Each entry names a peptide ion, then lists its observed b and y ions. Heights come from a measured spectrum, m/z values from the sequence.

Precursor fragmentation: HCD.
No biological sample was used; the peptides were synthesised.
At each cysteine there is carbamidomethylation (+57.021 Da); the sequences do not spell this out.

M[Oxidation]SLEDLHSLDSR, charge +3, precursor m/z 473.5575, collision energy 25
m/z:175.119 | i:0.02 | ion:y1; m/z:235.075 | i:0.24 | ion:b2; m/z:262.151 | i:0.79 | ion:y2
m/z:289.151 | i:0.01 | ion:y5²⁺; m/z:348.159 | i:0.10 | ion:b3; m/z:357.680 | i:0.21 | ion:y6²⁺
m/z:377.178 | i:0.08 | ion:y3; m/z:414.222 | i:0.63 | ion:y7²⁺; m/z:421.689 | i:0.04 | ion:b7²⁺
m/z:465.205 | i:0.02 | ion:b8²⁺; m/z:471.736 | i:0.44 | ion:y8²⁺; m/z:477.201 | i:0.03 | ion:b4
m/z:490.262 | i:0.08 | ion:y4; m/z:536.257 | i:1.00 | ion:y9²⁺; m/z:577.294 | i:0.49 | ion:y5
m/z:579.261 | i:0.08 | ion:b10²⁺; m/z:592.228 | i:0.10 | ion:b5; m/z:592.799 | i:0.81 | ion:y10²⁺
m/z:636.315 | i:0.54 | ion:y11²⁺; m/z:705.312 | i:0.02 | ion:b6; m/z:714.353 | i:0.12 | ion:y6
m/z:827.437 | i:0.02 | ion:y7; m/z:942.464 | i:0.03 | ion:y8; m/z:1071.506 | i:0.02 | ion:y9

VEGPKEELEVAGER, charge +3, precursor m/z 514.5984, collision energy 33
m/z:175.119 | i:0.18 | ion:y1; m/z:181.095 | i:0.01 | ion:y3²⁺; m/z:216.614 | i:0.05 | ion:y4²⁺
m/z:229.118 | i:0.24 | ion:b2; m/z:266.148 | i:0.05 | ion:y5²⁺; m/z:286.140 | i:0.03 | ion:b3
m/z:304.162 | i:0.03 | ion:y2; m/z:361.183 | i:0.54 | ion:y3; m/z:383.193 | i:0.01 | ion:b4
m/z:385.190 | i:0.03 | ion:b7²⁺; m/z:432.220 | i:1.00 | ion:y4; m/z:441.732 | i:0.02 | ion:b8²⁺
m/z:506.253 | i:0.05 | ion:b9²⁺; m/z:511.287 | i:0.02 | ion:b5; m/z:531.289 | i:0.63 | ion:y5
m/z:555.787 | i:0.01 | ion:b10²⁺; m/z:580.301 | i:0.04 | ion:y10²⁺; m/z:619.817 | i:0.01 | ion:b12²⁺
m/z:628.828 | i:0.04 | ion:y11²⁺; m/z:640.330 | i:0.05 | ion:b6; m/z:657.338 | i:0.29 | ion:y12²⁺
m/z:660.331 | i:0.31 | ion:y6; m/z:721.860 | i:0.10 | ion:y13²⁺; m/z:769.373 | i:0.29 | ion:b7
m/z:773.415 | i:0.07 | ion:y7; m/z:882.457 | i:0.24 | ion:b8; m/z:902.458 | i:0.07 | ion:y8
m/z:1011.499 | i:0.33 | ion:b9; m/z:1031.500 | i:0.10 | ion:y9; m/z:1110.568 | i:0.02 | ion:b10
m/z:1159.595 | i:0.03 | ion:y10

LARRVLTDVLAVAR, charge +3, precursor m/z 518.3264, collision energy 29
m/z:175.119 | i:0.18 | ion:y1; m/z:185.128 | i:0.02 | ion:b2; m/z:246.156 | i:0.02 | ion:y2
m/z:249.169 | i:0.04 | ion:b4²⁺; m/z:265.176 | i:0.02 | ion:y5²⁺; m/z:298.703 | i:0.01 | ion:b5²⁺
m/z:314.711 | i:0.01 | ion:y6²⁺; m/z:345.224 | i:0.05 | ion:y3; m/z:355.245 | i:0.01 | ion:b6²⁺
m/z:405.769 | i:0.02 | ion:b7²⁺; m/z:416.262 | i:0.17 | ion:y4; m/z:463.283 | i:1.00 | ion:b8²⁺
m/z:512.817 | i:0.05 | ion:b9²⁺; m/z:529.346 | i:0.15 | ion:y5; m/z:569.359 | i:0.05 | ion:b10²⁺
m/z:596.399 | i:0.01 | ion:b5; m/z:604.877 | i:0.11 | ion:b11²⁺; m/z:606.875 | i:0.01 | ion:y11²⁺
m/z:628.414 | i:0.25 | ion:y6; m/z:654.411 | i:0.11 | ion:b12²⁺; m/z:689.930 | i:0.11 | ion:b13²⁺
m/z:743.441 | i:0.03 | ion:y7; m/z:844.489 | i:0.02 | ion:y8; m/z:957.573 | i:0.01 | ion:y9
m/z:1056.641 | i:0.01 | ion:y10

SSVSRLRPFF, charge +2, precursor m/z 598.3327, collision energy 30
m/z:166.086 | i:0.39 | ion:y1; m/z:175.071 | i:0.32 | ion:b2; m/z:274.140 | i:0.10 | ion:b3
m/z:313.155 | i:0.13 | ion:y2; m/z:361.172 | i:0.07 | ion:b4; m/z:393.733 | i:1.00 | ion:b7²⁺
m/z:410.207 | i:0.82 | ion:y3; m/z:418.250 | i:0.05 | ion:y6²⁺; m/z:442.259 | i:0.05 | ion:b8²⁺
m/z:461.767 | i:0.06 | ion:y7²⁺; m/z:515.793 | i:0.77 | ion:b9²⁺; m/z:517.273 | i:0.21 | ion:b5
m/z:566.309 | i:0.26 | ion:y4; m/z:630.357 | i:0.10 | ion:b6; m/z:679.393 | i:0.37 | ion:y5
m/z:786.458 | i:0.20 | ion:b7

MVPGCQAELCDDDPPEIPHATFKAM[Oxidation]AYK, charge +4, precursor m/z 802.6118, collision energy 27
m/z:147.113 | i:0.04 | ion:y1; m/z:231.116 | i:0.09 | ion:b2; m/z:243.132 | i:0.02 | ion:y6³⁺
m/z:572.964 | i:0.48 | ion:y15³⁺; m/z:640.826 | i:0.10 | ion:y11²⁺; m/z:673.280 | i:0.03 | ion:b6
m/z:697.368 | i:0.05 | ion:y12²⁺; m/z:741.335 | i:0.03 | ion:y19³⁺; m/z:744.317 | i:0.07 | ion:b7
m/z:761.890 | i:0.04 | ion:y13²⁺; m/z:810.416 | i:0.37 | ion:y14²⁺; m/z:858.943 | i:1.00 | ion:y15²⁺
m/z:873.359 | i:0.11 | ion:b8; m/z:916.456 | i:0.09 | ion:y16²⁺; m/z:973.969 | i:0.05 | ion:y17²⁺
m/z:986.443 | i:0.10 | ion:b9; m/z:993.110 | i:0.05 | ion:y26³⁺; m/z:1031.483 | i:0.13 | ion:y18²⁺
m/z:1046.534 | i:0.05 | ion:y9; m/z:1111.498 | i:0.06 | ion:y19²⁺; m/z:1280.646 | i:0.09 | ion:y11

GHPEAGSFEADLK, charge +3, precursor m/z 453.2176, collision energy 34
m/z:147.113 | i:0.51 | ion:y1; m/z:195.088 | i:0.73 | ion:b2; m/z:246.614 | i:0.01 | ion:b5²⁺
m/z:260.197 | i:1.00 | ion:y2; m/z:275.124 | i:0.03 | ion:b6²⁺; m/z:292.140 | i:0.04 | ion:b3
m/z:318.640 | i:0.01 | ion:b7²⁺; m/z:361.690 | i:0.03 | ion:y6²⁺; m/z:375.224 | i:0.20 | ion:y3
m/z:421.183 | i:0.21 | ion:b4; m/z:446.261 | i:0.54 | ion:y4; m/z:492.215 | i:0.16 | ion:b10²⁺
m/z:492.220 | i:0.16 | ion:b5; m/z:549.242 | i:0.30 | ion:b6; m/z:575.304 | i:0.64 | ion:y5
m/z:636.274 | i:0.32 | ion:b7; m/z:722.372 | i:0.22 | ion:y6; m/z:783.342 | i:0.06 | ion:b8
m/z:809.404 | i:0.04 | ion:y7

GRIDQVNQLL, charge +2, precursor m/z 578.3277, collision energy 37
m/z:132.102 | i:0.15 | ion:y1; m/z:214.130 | i:0.05 | ion:b2; m/z:245.186 | i:0.13 | ion:y2
m/z:285.653 | i:0.07 | ion:b5²⁺; m/z:327.214 | i:0.02 | ion:b3; m/z:335.188 | i:0.04 | ion:b6²⁺
m/z:392.209 | i:0.06 | ion:b7²⁺; m/z:442.241 | i:0.51 | ion:b4; m/z:456.238 | i:0.23 | ion:b8²⁺
m/z:512.780 | i:0.02 | ion:b9²⁺; m/z:570.299 | i:1.00 | ion:b5; m/z:669.368 | i:0.61 | ion:b6
m/z:783.411 | i:0.68 | ion:b7; m/z:911.469 | i:0.69 | ion:b8; m/z:1024.553 | i:0.04 | ion:b9

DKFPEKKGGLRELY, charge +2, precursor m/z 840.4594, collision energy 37
m/z:182.081 | i:0.06 | ion:y1; m/z:244.129 | i:0.58 | ion:b2; m/z:295.165 | i:0.01 | ion:y2
m/z:391.198 | i:0.56 | ion:b3; m/z:468.269 | i:0.08 | ion:y8²⁺; m/z:488.250 | i:0.02 | ion:b4
m/z:532.317 | i:0.22 | ion:y9²⁺; m/z:580.309 | i:0.08 | ion:y4; m/z:596.838 | i:0.05 | ion:y10²⁺
m/z:617.293 | i:0.02 | ion:b5; m/z:645.364 | i:0.51 | ion:y11²⁺; m/z:693.380 | i:0.05 | ion:b12²⁺
m/z:693.393 | i:0.05 | ion:y5; m/z:718.898 | i:0.16 | ion:y12²⁺; m/z:745.388 | i:0.02 | ion:b6
m/z:749.922 | i:0.02 | ion:b13²⁺; m/z:750.414 | i:0.13 | ion:y6; m/z:782.946 | i:0.04 | ion:y13²⁺
m/z:807.436 | i:1.00 | ion:y7; m/z:873.483 | i:0.02 | ion:b7; m/z:935.531 | i:0.75 | ion:y8
m/z:1063.626 | i:0.40 | ion:y9; m/z:1192.668 | i:0.20 | ion:y10; m/z:1289.721 | i:0.94 | ion:y11
m/z:1436.790 | i:0.04 | ion:y12

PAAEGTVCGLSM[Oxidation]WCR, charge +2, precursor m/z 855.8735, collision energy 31
m/z:169.097 | i:1.00 | ion:b2; m/z:175.119 | i:0.16 | ion:y1; m/z:240.134 | i:0.93 | ion:b3
m/z:335.150 | i:0.15 | ion:y2; m/z:369.177 | i:0.81 | ion:b4; m/z:426.198 | i:0.16 | ion:b5
m/z:521.229 | i:0.19 | ion:y3; m/z:527.246 | i:0.24 | ion:b6; m/z:543.220 | i:0.06 | ion:y8²⁺
m/z:592.754 | i:0.03 | ion:y9²⁺; m/z:626.314 | i:0.15 | ion:b7; m/z:668.264 | i:0.10 | ion:y4
m/z:755.296 | i:0.37 | ion:y5; m/z:786.345 | i:0.07 | ion:b8; m/z:807.347 | i:0.02 | ion:y14²⁺
m/z:843.367 | i:0.05 | ion:b9; m/z:868.380 | i:0.11 | ion:y6; m/z:925.402 | i:0.56 | ion:y7
m/z:956.451 | i:0.07 | ion:b10; m/z:1043.483 | i:0.03 | ion:b11; m/z:1085.432 | i:0.96 | ion:y8
m/z:1184.501 | i:0.46 | ion:y9; m/z:1285.549 | i:0.23 | ion:y10; m/z:1342.570 | i:0.60 | ion:y11
m/z:1471.613 | i:0.21 | ion:y12; m/z:1542.650 | i:0.20 | ion:y13; m/z:1613.687 | i:0.11 | ion:y14

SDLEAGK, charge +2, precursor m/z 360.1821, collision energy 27
m/z:147.113 | i:0.14 | ion:y1; m/z:203.066 | i:0.45 | ion:b2; m/z:204.134 | i:0.36 | ion:y2
m/z:259.153 | i:0.06 | ion:y5²⁺; m/z:275.171 | i:0.78 | ion:y3; m/z:316.150 | i:0.05 | ion:b3
m/z:316.666 | i:0.01 | ion:y6²⁺; m/z:404.214 | i:0.51 | ion:y4; m/z:445.193 | i:0.01 | ion:b4
m/z:517.298 | i:1.00 | ion:y5; m/z:632.325 | i:0.37 | ion:y6

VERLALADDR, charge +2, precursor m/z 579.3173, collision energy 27
m/z:175.119 | i:0.24 | ion:y1; m/z:229.118 | i:0.02 | ion:b2; m/z:290.146 | i:1.00 | ion:y2
m/z:385.219 | i:0.04 | ion:b3; m/z:405.173 | i:0.01 | ion:y3; m/z:465.262 | i:0.14 | ion:y8²⁺
m/z:476.210 | i:0.02 | ion:y4; m/z:498.303 | i:0.01 | ion:b4; m/z:529.783 | i:0.01 | ion:y9²⁺
m/z:569.341 | i:0.02 | ion:b5; m/z:589.294 | i:0.03 | ion:y5; m/z:660.331 | i:0.03 | ion:y6
m/z:682.425 | i:0.02 | ion:b6; m/z:753.462 | i:0.02 | ion:b7; m/z:773.415 | i:0.06 | ion:y7
m/z:868.489 | i:0.78 | ion:b8; m/z:983.516 | i:0.17 | ion:b9